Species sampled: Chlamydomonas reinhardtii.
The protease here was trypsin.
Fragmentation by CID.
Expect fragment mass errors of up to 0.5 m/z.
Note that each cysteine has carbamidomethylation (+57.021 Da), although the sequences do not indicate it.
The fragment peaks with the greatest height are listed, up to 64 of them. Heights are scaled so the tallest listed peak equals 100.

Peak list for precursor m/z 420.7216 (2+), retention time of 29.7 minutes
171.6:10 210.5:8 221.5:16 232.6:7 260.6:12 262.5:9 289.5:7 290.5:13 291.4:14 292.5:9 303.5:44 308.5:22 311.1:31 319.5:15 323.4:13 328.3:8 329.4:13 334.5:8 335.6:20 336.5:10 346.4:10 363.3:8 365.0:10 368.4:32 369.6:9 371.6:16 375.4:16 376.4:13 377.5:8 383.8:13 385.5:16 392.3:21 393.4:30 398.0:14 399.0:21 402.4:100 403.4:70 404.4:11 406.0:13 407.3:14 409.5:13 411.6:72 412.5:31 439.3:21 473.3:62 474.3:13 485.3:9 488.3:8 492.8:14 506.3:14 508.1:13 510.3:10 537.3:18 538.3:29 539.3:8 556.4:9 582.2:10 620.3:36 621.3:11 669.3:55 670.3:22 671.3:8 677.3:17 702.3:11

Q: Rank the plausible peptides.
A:
  YGFAVAGR (prob. 98%)

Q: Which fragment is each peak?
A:
ion	m/z
y3	303.5
y4	402.4
y5	473.3
y6	620.3
y6^2	311.1
y7	677.3
b3	368.4
b4	439.3
b5	538.3
parent-H2O^2	411.6
b3 isotope	369.6
y5 isotope	474.3
b5 isotope	539.3
y6 isotope	621.3